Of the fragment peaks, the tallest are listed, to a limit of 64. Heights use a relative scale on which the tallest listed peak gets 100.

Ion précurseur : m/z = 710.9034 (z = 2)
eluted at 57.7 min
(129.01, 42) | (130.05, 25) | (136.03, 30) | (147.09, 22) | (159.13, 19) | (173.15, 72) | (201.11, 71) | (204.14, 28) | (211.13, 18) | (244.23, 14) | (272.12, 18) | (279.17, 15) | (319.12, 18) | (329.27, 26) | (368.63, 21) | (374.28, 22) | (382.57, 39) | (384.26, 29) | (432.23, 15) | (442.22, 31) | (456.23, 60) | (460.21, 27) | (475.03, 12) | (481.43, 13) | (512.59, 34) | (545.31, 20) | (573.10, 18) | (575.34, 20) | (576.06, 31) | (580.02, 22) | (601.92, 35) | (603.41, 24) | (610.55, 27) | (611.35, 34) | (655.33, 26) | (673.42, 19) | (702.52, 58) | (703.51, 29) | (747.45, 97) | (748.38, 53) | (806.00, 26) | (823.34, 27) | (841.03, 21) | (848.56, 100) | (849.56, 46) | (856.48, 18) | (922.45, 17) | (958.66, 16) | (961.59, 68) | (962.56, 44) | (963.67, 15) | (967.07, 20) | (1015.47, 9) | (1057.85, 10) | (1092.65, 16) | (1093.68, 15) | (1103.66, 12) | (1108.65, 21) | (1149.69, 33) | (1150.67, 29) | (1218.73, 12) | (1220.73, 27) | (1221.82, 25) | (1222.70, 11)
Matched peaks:
m/z 147.09: y1 +K
m/z 374.28: y3 +AR
m/z 747.45: y6 +PYI
m/z 848.56: y7 +T
m/z 961.59: y8 +L
m/z 481.43: y8++
m/z 1092.65: y9 +M
m/z 1149.69: y10 +G
m/z 575.34: y10++
m/z 1220.73: y11 +A
m/z 201.11: b2 +SL
m/z 272.12: b3 +A
m/z 329.27: b4 +G
m/z 460.21: b5 +M
m/z 442.22: b5-H2O
m/z 173.15: a2
m/z 244.23: a3
m/z 432.23: a5
m/z 545.31: a6
m/z 136.03: imm(Y)
m/z 748.38: y6 13C
m/z 849.56: y7 13C
m/z 962.56: y8 13C
m/z 1150.67: y10 13C
m/z 1221.82: y11 13C
Rank 1: SLAGMLTPYIARK
Certainty: 0.99
Formula: C64H109N17O17S | Theoretical neutral mass: 1419.7908 Da | Mass error: +1.0 ppm | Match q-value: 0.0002 | Source protein: DnaJ heat shock protein family (Hsp40) member C13 (Dnajc13, D4AFX7) | Location: 1613-1625 | Neutral mass: 1419.792 Da | Stretches of unproven order: S1-L2, P8-I10, A11-R12

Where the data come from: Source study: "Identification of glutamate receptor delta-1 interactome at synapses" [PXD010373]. The sample derives from Mus musculus. Sample conditions: strain: Swiss; material: brain synaptic membrane fraction; time: postnatal day 15; extract: immunoprecipitation, on-bead tryptic digest. Proteins were proteolysed with trypsin. Fragmentation: HCD; instrument: Orbitrap Fusion Lumos. The fragment scans are low resolution (about ±0.5 m/z).